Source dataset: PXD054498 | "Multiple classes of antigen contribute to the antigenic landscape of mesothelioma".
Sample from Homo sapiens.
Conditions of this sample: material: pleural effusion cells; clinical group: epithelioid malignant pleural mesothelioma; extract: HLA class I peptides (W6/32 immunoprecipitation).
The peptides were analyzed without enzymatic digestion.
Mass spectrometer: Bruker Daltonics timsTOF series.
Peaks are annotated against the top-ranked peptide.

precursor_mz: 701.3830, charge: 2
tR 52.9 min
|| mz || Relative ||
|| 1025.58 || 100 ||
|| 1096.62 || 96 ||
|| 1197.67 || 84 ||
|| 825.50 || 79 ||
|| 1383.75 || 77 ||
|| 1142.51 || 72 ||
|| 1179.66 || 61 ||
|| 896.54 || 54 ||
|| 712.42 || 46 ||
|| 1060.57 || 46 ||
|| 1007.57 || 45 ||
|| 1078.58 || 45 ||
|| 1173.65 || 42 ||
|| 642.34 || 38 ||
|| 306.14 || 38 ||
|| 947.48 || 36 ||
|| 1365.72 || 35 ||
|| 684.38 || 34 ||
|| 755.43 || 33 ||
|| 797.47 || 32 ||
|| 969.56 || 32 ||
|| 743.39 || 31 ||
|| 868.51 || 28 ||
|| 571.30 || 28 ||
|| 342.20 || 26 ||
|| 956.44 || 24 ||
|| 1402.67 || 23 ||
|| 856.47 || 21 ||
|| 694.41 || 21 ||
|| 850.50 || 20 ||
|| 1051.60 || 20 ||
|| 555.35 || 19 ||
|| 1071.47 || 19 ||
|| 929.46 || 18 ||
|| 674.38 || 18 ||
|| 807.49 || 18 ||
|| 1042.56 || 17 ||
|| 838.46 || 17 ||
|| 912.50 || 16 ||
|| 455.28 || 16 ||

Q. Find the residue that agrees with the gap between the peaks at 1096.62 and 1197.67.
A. Gap of 101.05 observed, consistent with residue mass 101.05 for threonine (T).

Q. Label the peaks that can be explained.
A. y2 +TW at 306.14, y8 at 947.48, y9 +L at 1060.57, y10 +I at 1173.65, b3 +EVI at 342.20, b4 +L at 455.28, b6 +KE at 712.42, b7 +L at 825.50, b8 +A at 896.54, b9 +E at 1025.58, b10 +A at 1096.62, b11 +T at 1197.67, y8-H2O at 929.46, y9-H2O at 1042.56, b6-H2O at 694.41, b7-H2O at 807.49, b9-H2O at 1007.57, b10-H2O at 1078.58, b11-H2O at 1179.66

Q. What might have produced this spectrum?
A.
- EVILKELAEATW, probability 99%